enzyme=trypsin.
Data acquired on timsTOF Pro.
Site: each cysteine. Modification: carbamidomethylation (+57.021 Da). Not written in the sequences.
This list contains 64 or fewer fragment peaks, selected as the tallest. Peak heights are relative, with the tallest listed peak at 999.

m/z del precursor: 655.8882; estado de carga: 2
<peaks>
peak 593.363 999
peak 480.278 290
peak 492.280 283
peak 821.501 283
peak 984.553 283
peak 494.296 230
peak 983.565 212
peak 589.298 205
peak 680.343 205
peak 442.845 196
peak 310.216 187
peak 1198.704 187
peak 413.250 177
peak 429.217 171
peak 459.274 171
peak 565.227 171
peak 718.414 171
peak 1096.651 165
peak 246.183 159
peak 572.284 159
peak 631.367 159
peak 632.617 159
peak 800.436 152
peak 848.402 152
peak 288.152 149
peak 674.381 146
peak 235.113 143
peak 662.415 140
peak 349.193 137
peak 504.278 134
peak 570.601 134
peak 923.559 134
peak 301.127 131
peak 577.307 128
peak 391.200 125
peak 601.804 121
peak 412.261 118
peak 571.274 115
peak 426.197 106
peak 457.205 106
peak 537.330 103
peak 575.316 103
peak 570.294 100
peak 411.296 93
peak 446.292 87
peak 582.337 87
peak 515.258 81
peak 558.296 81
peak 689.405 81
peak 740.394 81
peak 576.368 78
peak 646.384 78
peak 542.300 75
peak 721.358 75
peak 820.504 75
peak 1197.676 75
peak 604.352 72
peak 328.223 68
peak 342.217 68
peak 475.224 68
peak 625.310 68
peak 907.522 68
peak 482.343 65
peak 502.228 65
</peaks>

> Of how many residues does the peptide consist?
A total of 11 residues.

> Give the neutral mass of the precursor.
In daltons, 1309.762, from (m/z − 1.00728) × 2.

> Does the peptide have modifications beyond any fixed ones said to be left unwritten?
None to report.

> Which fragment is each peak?
246.183 -> y2, 480.278 -> y4, 593.363 -> y5, 820.504 -> y7, 983.565 -> y8, 492.280 -> y8^2, 1096.651 -> y9, 1197.676 -> y10, 328.223 -> b3, 718.414 -> b6, 310.216 -> b3-H2O, 391.200 -> int. LYN, 504.278 -> int. LYNL

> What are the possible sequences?
LTLYNLLAYVK
ID confidence: firm

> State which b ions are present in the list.
b3 and b6.